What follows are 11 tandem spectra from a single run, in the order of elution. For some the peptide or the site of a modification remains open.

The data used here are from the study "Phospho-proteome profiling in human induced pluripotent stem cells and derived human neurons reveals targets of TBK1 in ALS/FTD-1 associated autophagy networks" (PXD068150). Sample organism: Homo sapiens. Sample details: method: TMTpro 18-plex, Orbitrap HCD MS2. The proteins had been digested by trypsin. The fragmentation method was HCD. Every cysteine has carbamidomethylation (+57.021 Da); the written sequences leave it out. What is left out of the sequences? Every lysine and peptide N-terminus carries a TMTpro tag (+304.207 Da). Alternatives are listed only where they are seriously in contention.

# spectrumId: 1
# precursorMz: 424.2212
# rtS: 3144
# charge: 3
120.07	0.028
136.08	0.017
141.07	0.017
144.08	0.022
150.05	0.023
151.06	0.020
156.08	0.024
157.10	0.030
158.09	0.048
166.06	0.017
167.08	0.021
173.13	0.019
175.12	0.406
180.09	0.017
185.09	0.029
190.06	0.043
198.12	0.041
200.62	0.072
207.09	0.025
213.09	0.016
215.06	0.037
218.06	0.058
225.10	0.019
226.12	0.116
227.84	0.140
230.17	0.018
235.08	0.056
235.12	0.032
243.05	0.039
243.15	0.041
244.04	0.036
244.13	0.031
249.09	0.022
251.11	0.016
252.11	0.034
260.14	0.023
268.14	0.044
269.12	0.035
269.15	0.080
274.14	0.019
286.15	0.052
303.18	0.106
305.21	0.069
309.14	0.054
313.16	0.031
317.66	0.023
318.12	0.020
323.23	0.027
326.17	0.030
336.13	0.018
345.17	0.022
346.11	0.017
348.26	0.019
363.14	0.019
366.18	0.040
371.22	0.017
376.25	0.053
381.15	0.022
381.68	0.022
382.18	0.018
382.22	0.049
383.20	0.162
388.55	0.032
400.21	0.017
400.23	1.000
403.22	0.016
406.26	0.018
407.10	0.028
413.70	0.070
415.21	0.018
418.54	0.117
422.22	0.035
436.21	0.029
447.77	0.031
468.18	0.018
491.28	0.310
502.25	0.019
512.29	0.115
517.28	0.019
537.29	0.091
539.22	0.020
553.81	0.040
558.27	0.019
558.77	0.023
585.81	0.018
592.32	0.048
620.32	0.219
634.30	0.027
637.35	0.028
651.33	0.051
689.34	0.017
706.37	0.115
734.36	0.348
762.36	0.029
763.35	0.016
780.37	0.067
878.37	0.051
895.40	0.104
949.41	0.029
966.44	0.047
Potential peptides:
1) ADENHPQR - 0.99
PTMs: only the fixed ones; Precursor error: +2.5 ppm; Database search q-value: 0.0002; Observed mass: 1269.642 Da; Stretches of unproven order: none
Labelled peaks:
y1-NH3 158.09
y1 175.12
int PQ-CO 198.12
y3++ 200.62
int PQ 226.12
int HP 235.12
int NH 252.11
y4++ 269.15
y2-NH3 286.15
y2 303.18
intact tag 305.21
y5-NH3++ 317.66
y5++ 326.17
a1 348.26
int ENH-H2O 363.14
b1 376.25
int ENH 381.15
y6-H2O++ 381.68
y6-NH3++ 382.18
y3-H2O 382.22
y3-NH3 383.20
y3 400.23
parent-NH3+++ 418.54
b5++ 436.21
b2 491.28
y4 537.29
a3 592.32
b3 620.32
y5-NH3 634.30
y5 651.33
a4 706.37
b4 734.36
y6-H2O 762.36
y6-NH3 763.35
y6 780.37
y7-NH3 878.37
y7 895.40

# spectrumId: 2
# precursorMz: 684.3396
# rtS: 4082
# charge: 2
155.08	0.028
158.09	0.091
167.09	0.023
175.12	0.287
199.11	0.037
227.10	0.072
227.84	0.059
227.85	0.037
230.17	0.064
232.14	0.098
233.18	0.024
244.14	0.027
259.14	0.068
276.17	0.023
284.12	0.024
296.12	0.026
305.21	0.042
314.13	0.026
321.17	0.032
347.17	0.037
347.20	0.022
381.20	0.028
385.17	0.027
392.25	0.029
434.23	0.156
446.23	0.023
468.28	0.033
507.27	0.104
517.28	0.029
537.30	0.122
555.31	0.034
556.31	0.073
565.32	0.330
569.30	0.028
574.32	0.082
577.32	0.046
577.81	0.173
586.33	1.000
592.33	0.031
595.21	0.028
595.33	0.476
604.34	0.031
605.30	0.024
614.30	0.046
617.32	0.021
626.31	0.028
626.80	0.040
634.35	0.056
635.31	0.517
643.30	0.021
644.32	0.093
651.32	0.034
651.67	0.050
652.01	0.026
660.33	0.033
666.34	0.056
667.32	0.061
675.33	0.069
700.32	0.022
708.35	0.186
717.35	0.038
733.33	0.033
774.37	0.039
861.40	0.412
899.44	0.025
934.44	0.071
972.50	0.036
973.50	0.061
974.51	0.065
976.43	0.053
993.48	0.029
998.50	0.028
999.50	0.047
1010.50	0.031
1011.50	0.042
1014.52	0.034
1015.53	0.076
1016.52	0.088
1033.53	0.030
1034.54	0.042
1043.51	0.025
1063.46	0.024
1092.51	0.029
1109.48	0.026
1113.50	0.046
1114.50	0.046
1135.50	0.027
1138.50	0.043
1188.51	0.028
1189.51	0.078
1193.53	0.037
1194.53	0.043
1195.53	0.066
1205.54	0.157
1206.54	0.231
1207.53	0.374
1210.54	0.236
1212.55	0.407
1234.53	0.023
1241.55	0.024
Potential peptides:
1) SDSGGPESATR - 0.99
PTMs: only the fixed ones; Precursor error: -0.2 ppm; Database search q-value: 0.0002; Observed mass: 1366.665 Da; Stretches of unproven order: P6-E7
Labelled peaks:
y1-NH3 158.09
y1 175.12
y2-NH3 259.14
y2 276.17
int GPE 284.12
int PES-H2O 296.12
intact tag 305.21
int PES 314.13
y3 347.20
int PESA 385.17
b1 392.25
y4 434.23
b2 507.27
y6-NH3 643.30
b4 651.32
y6 660.33
parent-H2O++ 675.33
y7-NH3 700.32
b5 708.35
y7 717.35
y8 774.37
y9 861.40
b7 934.44
y10 976.43
b9 1092.51

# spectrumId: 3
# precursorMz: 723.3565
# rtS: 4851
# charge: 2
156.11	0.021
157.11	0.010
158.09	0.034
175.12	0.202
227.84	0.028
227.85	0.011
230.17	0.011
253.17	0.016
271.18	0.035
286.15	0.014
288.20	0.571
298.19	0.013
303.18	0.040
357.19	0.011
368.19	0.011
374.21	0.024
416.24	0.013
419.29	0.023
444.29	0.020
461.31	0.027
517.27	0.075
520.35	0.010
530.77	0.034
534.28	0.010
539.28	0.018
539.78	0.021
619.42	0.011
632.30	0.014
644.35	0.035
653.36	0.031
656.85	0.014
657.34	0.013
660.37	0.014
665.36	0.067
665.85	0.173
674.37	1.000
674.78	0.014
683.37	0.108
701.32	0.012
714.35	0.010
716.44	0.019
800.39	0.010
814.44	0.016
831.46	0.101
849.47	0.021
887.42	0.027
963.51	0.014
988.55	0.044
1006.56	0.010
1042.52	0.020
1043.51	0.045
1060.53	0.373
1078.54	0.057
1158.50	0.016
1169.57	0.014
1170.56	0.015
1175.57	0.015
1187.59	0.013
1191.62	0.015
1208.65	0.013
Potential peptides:
1) RSVS(ph)DNDIR - 0.95
PTMs: phosphorylation on S4; Precursor error: -0.8 ppm; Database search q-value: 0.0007; Observed mass: 1444.698 Da; Stretches of unproven order: S2-S4, N6-D7
Labelled peaks:
y1-H2O 157.11
y1-NH3 158.09
y1 175.12
y2-NH3 271.18
y2 288.20
b5-H3PO4++ 416.24
b1 461.31
y4 517.27
a2 520.35
b7-H3PO4++ 530.77
a3 619.42
y5 632.30
parent-H3PO4++ 674.37
y6-H3PO4 701.32
parent-H2O++ 714.35
b4-H3PO4 716.44
y7-H3PO4 800.39
b5-H3PO4 831.46
y8-H3PO4 887.42
b7-H3PO4 1060.53
b7 1158.50

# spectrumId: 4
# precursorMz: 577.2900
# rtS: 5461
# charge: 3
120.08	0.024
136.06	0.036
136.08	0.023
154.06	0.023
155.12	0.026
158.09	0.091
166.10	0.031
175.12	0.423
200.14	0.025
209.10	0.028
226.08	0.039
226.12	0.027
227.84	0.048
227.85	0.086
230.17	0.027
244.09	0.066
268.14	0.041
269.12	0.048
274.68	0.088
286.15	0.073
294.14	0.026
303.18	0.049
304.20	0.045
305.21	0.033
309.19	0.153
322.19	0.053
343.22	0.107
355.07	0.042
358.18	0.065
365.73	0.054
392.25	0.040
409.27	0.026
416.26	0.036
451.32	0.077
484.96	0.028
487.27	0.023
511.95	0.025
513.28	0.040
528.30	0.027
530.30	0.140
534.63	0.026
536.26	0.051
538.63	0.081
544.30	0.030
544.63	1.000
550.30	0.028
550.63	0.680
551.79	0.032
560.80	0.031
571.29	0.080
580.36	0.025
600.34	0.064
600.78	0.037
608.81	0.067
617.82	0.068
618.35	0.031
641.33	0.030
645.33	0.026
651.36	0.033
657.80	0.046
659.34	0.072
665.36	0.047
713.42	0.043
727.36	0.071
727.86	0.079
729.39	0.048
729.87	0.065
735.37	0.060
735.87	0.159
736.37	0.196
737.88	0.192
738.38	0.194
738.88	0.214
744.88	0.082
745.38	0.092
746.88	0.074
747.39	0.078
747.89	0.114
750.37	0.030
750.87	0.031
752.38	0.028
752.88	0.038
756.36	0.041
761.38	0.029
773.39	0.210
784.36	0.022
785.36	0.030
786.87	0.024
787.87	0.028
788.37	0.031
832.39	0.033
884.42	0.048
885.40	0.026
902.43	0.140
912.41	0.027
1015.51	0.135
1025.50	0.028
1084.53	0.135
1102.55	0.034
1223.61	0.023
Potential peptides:
1) SRS(ph)LENENLQR - 0.98
PTMs: phosphorylation on S3; Precursor error: +0.1 ppm; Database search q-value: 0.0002; Observed mass: 1728.848 Da; Stretches of unproven order: none
Labelled peaks:
y1-NH3 158.09
y1 175.12
int EN-H2O 226.08
int EN 244.09
b2++ 274.68
y2-NH3 286.15
y2 303.18
intact tag 305.21
b3-H3PO4++ 309.19
b3++ 358.18
b4-H3PO4++ 365.73
b1 392.25
y3 416.26
b6-H3PO4++ 487.27
y4-NH3 513.28
y4 530.30
b6++ 536.26
parent-H3PO4+++ 544.63
b7-H3PO4++ 551.79
parent-H2O+++ 571.29
b7++ 600.78
b8-H3PO4++ 608.81
y5-H2O 641.33
b8++ 657.80
y5 659.34
b9-H3PO4++ 665.36
b10-H3PO4++ 729.39
y6-NH3 756.36
y6 773.39
y7-H2O 884.42
y7-NH3 885.40
y7 902.43
y8 1015.51
y9-H3PO4 1084.53

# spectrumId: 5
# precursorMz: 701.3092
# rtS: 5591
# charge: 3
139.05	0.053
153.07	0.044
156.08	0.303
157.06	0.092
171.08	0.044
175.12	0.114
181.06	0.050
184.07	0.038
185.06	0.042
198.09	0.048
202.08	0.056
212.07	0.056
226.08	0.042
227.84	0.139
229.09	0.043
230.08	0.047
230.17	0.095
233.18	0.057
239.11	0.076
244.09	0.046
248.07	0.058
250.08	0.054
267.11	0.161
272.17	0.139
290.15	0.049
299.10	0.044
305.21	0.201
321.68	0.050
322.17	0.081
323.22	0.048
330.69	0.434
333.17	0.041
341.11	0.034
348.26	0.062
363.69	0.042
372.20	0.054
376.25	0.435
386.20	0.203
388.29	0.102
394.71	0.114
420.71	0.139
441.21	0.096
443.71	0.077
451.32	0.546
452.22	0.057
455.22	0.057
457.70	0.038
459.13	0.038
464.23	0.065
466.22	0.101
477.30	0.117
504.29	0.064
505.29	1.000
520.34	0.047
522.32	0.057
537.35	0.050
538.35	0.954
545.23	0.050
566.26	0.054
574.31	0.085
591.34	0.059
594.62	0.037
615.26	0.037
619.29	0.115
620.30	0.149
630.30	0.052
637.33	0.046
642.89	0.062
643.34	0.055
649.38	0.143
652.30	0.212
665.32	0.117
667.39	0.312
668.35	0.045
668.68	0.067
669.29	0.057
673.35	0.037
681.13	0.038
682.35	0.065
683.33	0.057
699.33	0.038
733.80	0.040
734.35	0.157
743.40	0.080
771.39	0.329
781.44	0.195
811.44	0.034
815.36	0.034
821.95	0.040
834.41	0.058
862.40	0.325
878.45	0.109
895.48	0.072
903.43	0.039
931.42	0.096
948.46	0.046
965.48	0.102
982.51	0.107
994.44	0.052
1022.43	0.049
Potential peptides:
1) AECS(ph)QCSNNESK - 0.99
PTMs: phosphorylation on S4; Precursor error: -2.1 ppm; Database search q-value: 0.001; Observed mass: 2100.906 Da; Stretches of unproven order: S4-C6
Labelled peaks:
int SN-H2O 184.07
int SN 202.08
int NE-H2O 226.08
int NN 229.09
int NE 244.09
int CS 248.07
intact tag 305.21
a1 348.26
b1 376.25
y1 451.32
a2 477.30
b2 505.29
y2-H2O 520.34
y2 538.35
a3 637.33
y3-H2O 649.38
b3 665.32
y3 667.39
b4-H3PO4 734.35
y4 781.44
b5-H3PO4 862.40
y5-NH3 878.45
y5 895.48
y6-NH3 965.48
y6 982.51
b6-H3PO4 1022.43

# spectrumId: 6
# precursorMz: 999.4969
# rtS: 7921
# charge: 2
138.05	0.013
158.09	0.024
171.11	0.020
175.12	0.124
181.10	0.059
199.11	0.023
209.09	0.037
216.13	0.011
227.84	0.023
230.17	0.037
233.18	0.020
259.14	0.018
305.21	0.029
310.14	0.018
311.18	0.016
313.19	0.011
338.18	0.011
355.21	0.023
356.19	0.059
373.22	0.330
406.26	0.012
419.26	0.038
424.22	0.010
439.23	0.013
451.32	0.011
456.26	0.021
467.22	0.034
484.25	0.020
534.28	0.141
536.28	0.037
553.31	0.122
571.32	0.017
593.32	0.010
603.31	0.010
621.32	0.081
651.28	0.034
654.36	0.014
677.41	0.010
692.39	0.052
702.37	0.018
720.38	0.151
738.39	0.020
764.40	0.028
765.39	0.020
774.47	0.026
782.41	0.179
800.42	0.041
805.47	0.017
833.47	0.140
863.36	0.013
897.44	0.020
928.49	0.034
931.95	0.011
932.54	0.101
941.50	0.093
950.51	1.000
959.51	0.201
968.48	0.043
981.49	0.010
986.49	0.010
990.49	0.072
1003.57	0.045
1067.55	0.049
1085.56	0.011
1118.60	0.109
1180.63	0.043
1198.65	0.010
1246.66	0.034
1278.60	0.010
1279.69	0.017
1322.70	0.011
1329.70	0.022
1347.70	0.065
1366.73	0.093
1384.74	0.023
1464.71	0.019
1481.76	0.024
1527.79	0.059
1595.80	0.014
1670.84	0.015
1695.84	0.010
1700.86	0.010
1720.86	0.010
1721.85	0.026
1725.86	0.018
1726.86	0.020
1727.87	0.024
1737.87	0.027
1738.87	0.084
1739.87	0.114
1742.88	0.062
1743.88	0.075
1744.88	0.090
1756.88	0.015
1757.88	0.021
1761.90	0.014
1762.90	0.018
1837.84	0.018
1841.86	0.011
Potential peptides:
1) NDSVIVADQTPT(ph)PTR - 0.98
PTMs: phosphorylation on T12; Precursor error: +0.1 ppm; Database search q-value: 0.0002; Observed mass: 1996.979 Da; Stretches of unproven order: P11-T12, P13-T14
Labelled peaks:
y1-NH3 158.09
int VA 171.11
y1 175.12
int TP-H2O 181.10
int TP 199.11
y2-NH3 259.14
intact tag 305.21
y3-H2O 355.21
y3-NH3 356.19
y3 373.22
b1 419.26
y4-H3PO4 456.26
b2 534.28
y5-H3PO4 553.31
a3 593.32
b3-H2O 603.31
b3 621.32
y5 651.28
y6-H3PO4 654.36
a4 692.39
b4-H2O 702.37
b4 720.38
y7-H3PO4 782.41
a5 805.47
b5 833.47
y7-NH3 863.36
y8-H3PO4 897.44
b6 932.54
parent-H3PO4++ 950.51
y9-H3PO4 968.48
parent-H2O++ 990.49
b7 1003.57
y10-H3PO4 1067.55
b8 1118.60
y11-H3PO4 1180.63
b9 1246.66
y11 1278.60
y12-H3PO4 1279.69
b10-H2O 1329.70
b10 1347.70
y13-H3PO4 1366.73
y13 1464.71
y14-H3PO4 1481.76
b12-H3PO4 1527.79

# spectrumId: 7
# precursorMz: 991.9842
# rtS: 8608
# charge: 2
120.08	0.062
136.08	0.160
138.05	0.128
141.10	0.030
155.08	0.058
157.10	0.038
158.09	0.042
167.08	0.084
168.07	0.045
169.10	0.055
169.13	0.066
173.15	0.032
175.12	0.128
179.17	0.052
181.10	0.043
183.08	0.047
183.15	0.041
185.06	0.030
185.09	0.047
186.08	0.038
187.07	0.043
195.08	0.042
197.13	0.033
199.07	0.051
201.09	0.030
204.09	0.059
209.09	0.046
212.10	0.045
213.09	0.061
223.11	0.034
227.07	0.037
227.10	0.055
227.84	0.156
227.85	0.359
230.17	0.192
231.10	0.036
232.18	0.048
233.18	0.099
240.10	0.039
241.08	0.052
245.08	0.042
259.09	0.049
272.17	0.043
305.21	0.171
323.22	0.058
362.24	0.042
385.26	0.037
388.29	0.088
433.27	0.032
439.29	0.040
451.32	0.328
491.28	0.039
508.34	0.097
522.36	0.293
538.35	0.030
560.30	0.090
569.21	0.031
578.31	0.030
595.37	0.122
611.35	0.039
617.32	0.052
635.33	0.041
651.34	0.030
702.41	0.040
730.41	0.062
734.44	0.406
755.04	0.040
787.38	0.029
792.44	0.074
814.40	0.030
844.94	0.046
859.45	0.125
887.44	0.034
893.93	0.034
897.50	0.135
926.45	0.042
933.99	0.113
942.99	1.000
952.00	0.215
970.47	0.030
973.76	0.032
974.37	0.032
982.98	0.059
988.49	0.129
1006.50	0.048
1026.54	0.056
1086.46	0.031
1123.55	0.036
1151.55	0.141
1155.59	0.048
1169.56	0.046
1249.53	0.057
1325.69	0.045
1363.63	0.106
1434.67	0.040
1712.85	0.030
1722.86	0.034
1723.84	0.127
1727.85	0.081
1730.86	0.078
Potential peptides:
1) GES(ph)GLEEYPDAK - 0.99
PTMs: phosphorylation on S3; Precursor error: +0.4 ppm; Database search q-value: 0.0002; Observed mass: 1981.954 Da; Stretches of unproven order: G4-L5, P9-D10
Labelled peaks:
immonium Y 136.08
int PD-CO 185.09
int DA 187.07
int PD 213.09
int EE-CO 231.10
int EE-H2O 241.08
int EE 259.09
intact tag 305.21
b1 362.24
y1 451.32
b2 491.28
y2 522.36
b3-H3PO4 560.30
b4-H3PO4 617.32
b5-H3PO4 730.41
y4 734.44
b6-H3PO4 859.45
y5 897.50
parent-H3PO4++ 942.99
parent-H2O++ 982.98
b7-H3PO4 988.49
y6 1026.54
b7 1086.46
b8-H3PO4 1151.55
y7 1155.59
b8 1249.53
y9 1325.69
b10-H3PO4 1363.63
b11-H3PO4 1434.67

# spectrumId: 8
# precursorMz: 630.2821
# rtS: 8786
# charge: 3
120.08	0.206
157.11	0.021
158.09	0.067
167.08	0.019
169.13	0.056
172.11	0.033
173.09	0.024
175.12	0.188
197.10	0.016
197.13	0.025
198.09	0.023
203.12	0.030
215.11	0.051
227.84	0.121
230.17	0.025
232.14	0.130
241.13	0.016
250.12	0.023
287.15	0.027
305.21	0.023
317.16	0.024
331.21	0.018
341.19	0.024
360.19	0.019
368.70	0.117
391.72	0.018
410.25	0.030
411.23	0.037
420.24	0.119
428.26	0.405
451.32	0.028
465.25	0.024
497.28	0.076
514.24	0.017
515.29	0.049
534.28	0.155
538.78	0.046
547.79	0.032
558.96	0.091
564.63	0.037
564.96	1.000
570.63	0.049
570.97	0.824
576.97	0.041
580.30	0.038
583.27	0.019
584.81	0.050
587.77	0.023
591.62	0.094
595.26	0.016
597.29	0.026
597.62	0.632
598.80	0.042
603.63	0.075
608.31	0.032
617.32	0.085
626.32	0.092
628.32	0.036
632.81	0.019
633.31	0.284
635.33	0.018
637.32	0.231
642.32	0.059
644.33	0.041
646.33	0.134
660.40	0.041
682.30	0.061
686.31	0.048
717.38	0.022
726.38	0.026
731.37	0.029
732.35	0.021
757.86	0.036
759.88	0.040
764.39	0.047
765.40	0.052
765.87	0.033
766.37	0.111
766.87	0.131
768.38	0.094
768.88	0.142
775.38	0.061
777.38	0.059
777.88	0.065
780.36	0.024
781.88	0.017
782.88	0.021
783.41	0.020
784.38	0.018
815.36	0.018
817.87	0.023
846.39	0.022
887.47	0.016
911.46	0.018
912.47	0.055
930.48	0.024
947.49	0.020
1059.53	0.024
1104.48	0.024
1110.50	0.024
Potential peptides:
1) DNT(ph)FFRES(ph)PVGR - 0.99
PTMs: phosphorylation on T3 and phosphorylation on S8; Precursor error: +0.1 ppm; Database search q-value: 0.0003; Observed mass: 1887.824 Da; Stretches of unproven order: F5-R6
Labelled peaks:
immonium F 120.08
y1-H2O 157.11
y1-NH3 158.09
y1 175.12
y2-NH3 215.11
y2 232.14
intact tag 305.21
y3 331.21
y7-H3PO4++ 391.72
y4-H2O 410.25
y4-NH3 411.23
b1 420.24
y4 428.26
y8-H3PO4++ 465.25
y5-H3PO4 497.28
y8++ 514.24
b2 534.28
y9-H3PO4++ 538.78
b6++ 583.27
y9++ 587.77
y5 595.26
parent-H3PO4+++ 597.62
b7-H3PO4++ 598.80
b3-H3PO4 617.32
y6-H3PO4 626.32
b8-H3PO4++ 682.30
y11-H3PO4++ 686.31
b4-H3PO4 764.39
b10-H3PO4++ 780.36
b5-H3PO4 911.46

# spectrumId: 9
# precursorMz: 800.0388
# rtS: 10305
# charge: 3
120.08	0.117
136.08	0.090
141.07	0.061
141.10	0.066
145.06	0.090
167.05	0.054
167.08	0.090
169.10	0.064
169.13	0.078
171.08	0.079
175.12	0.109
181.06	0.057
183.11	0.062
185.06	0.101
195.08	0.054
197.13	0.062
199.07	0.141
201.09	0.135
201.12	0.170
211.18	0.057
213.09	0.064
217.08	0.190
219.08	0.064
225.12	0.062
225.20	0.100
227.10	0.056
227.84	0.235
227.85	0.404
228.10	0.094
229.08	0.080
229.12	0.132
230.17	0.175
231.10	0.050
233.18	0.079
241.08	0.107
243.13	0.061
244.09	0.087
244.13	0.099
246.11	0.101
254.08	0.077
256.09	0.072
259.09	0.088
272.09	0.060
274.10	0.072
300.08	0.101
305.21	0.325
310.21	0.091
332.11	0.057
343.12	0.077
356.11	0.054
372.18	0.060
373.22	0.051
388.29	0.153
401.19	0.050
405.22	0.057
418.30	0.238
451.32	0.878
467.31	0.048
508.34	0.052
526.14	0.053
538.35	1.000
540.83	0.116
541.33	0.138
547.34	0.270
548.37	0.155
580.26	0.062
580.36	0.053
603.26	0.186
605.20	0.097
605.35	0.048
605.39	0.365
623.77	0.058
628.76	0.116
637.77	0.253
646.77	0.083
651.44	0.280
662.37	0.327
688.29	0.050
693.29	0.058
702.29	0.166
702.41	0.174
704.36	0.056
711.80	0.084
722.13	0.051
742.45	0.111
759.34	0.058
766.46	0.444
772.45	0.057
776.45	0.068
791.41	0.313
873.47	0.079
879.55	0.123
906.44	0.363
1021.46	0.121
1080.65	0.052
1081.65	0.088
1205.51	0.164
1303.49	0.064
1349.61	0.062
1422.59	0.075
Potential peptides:
1) LEDEDDS(ph)DSELDLSK - 0.98
PTMs: phosphorylation on S7; Precursor error: -1.0 ppm; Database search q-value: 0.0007; Observed mass: 2397.095 Da; Stretches of unproven order: S7-D8, S9-E10
Labelled peaks:
intact tag 305.21
int DSE 332.11
b1 418.30
y1 451.32
y2 538.35
b2 547.34
y3 651.44
b3 662.37
y4 766.46
b4 791.41
y5 879.55
b5 906.44
b6 1021.46
b8-H3PO4 1205.51
b8 1303.49

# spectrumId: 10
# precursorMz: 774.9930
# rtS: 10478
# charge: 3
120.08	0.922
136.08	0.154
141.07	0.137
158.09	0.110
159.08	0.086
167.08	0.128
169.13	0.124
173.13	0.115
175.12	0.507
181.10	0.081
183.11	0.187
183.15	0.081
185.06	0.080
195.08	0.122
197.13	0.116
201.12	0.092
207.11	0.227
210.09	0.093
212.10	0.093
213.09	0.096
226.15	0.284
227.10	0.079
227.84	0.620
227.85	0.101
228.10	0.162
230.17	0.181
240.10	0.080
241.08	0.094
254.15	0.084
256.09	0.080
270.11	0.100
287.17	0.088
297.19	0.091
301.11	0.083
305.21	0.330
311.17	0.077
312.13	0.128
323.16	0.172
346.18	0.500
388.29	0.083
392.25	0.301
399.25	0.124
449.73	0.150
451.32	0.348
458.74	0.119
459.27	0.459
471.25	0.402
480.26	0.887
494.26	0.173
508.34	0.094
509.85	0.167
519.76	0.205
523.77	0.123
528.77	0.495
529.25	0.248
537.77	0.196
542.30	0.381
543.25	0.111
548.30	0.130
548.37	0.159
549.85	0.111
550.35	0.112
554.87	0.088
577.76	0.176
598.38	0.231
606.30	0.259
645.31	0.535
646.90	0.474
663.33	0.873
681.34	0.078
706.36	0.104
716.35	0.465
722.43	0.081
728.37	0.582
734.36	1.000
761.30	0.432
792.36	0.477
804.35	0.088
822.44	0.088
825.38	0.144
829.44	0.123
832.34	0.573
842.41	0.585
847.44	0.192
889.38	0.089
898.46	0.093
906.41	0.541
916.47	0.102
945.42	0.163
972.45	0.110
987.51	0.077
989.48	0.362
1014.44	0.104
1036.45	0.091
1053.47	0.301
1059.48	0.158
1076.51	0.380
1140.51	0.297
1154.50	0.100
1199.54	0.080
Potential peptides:
1) SS(ph)SDALS(ph)ASFNGEM(ox)LGNR - 0.55
2) SSS(ph)DALS(ph)ASFNGEM(ox)LGNR - 0.45
Observed mass: 2321.957 Da
Labelled peaks (best match):
immonium F 120.08
y1-NH3 158.09
y1 175.12
int NGE 301.11
intact tag 305.21
y3 346.18
b1 392.25
y4 459.27
y5-CH4SO 542.30
b3-H3PO4 548.30
y5 606.30
b4-H3PO4 663.33
y7-CH4SO 728.37
b5-H3PO4 734.36
b4 761.30
y7 792.36
a5 804.35
b5 832.34
y8-CH4SO 842.41
b6-H3PO4 847.44
y8-NH3 889.38
y8 906.41
b6 945.42
y9-CH4SO 989.48
b7-H3PO4 1014.44
y9-NH3 1036.45
y9 1053.47
y10-CH4SO 1076.51
y10 1140.51

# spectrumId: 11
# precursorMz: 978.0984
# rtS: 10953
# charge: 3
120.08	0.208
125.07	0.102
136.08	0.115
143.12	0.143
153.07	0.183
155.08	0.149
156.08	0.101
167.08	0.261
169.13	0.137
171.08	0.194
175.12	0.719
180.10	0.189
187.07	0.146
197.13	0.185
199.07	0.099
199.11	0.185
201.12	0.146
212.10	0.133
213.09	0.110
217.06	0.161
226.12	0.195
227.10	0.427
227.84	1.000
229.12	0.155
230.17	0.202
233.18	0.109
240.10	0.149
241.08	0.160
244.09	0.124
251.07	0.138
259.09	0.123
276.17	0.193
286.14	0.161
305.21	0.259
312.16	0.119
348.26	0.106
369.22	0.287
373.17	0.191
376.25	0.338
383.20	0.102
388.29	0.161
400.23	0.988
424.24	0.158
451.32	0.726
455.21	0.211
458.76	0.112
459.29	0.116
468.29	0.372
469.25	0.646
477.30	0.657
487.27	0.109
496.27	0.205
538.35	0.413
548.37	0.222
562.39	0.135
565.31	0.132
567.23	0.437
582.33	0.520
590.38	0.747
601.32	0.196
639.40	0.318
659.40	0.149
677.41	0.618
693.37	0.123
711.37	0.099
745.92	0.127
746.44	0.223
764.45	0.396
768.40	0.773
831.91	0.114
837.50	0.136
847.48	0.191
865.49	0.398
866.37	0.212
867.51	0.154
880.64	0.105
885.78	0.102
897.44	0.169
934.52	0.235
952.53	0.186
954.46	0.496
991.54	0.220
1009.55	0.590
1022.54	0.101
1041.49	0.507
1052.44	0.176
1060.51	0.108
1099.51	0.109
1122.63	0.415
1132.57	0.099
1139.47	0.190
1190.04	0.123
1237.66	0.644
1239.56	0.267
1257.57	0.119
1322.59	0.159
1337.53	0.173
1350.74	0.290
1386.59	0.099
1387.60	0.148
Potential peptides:
1) ATLSSTSGLDLM(ox)S(ph)ESGEGEIS(ph)PQR - 0.98
PTMs: oxidation on M12, phosphorylation on S13 and phosphorylation on S21; Precursor error: -1.7 ppm; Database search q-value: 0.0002; Observed mass: 2931.273 Da; Stretches of unproven order: M12-E14, G16-E17, G18-I20, P22-Q23
Labelled peaks:
y1 175.12
int GE 187.07
int LS 201.12
int PQ 226.12
int LD 229.12
int GEG 244.09
int GLD 286.14
intact tag 305.21
a1 348.26
int SGLD 373.17
b1 376.25
y3-NH3 383.20
y3 400.23
b2-H2O 459.29
y4-H3PO4 469.25
b2 477.30
a3 562.39
y4 567.23
y5-H3PO4 582.33
b3 590.38
b4-H2O 659.40
b4 677.41
y6-H3PO4 711.37
b5-H2O 746.44
b5 764.45
y7-H3PO4 768.40
a6 837.50
b6-H2O 847.48
b6 865.49
y7 866.37
y8-H3PO4 897.44
b7-H2O 934.52
b7 952.53
y9-H3PO4 954.46
b8-H2O 991.54
b8 1009.55
y10-H3PO4 1041.49
y9 1052.44
b9 1122.63
y10 1139.47
b10 1237.66
y12-H3PO4 1337.53
b11 1350.74